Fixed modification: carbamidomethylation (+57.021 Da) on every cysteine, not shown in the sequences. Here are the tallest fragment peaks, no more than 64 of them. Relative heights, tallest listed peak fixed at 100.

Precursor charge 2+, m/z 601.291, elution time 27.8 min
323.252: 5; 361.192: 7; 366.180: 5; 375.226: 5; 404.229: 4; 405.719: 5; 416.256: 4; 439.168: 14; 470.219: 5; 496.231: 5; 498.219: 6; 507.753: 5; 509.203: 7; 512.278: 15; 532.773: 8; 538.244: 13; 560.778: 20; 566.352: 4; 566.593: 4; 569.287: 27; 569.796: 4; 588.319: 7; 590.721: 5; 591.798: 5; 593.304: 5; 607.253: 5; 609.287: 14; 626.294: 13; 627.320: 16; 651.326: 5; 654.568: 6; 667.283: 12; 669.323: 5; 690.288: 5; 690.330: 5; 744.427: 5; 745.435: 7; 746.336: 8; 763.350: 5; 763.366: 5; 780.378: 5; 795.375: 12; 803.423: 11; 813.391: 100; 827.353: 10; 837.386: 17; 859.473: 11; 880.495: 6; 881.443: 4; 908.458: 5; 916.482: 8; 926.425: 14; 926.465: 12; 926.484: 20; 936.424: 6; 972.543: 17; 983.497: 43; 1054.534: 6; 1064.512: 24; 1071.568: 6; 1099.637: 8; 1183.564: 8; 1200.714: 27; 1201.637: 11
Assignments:
ion	m/z
int HVE	366.180
y3+	375.226
y4+	512.278
int WDHV	538.244
parent-CH4SO++	569.287
b6-CH4SO+	626.294
y5+	627.320
b6+	690.288
b7-CH4SO+	763.350
y6-H2O+	795.375
y6+	813.391
b7+	827.353
y7-H2O+	908.458
b8+	926.425
y7+	926.465
y8+	983.497
y9+	1054.534
Interpretation: M[+15.9949]AGIWDHVEK
Confidence: firm, 99%
Alternatives: nothing close
Modifications: oxidation on M1
Molecular formula: C53H80N14O16S
Explained intensity: 44%
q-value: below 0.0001
Taxon: Chryseobacterium nematophagum
Observed mass: 1200.567 Da

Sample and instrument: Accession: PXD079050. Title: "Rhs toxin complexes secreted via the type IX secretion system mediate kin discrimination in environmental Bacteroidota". The sample is from Chryseobacterium nematophagum. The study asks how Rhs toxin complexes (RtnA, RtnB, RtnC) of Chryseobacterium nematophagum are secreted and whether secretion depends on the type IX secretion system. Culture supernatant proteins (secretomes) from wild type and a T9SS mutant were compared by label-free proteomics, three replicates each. Experimental condition: material: culture supernatant (secreted proteins); time: overnight culture; extract: TCA precipitation. The protease used was trypsin. Instrument of acquisition: timsTOF HT.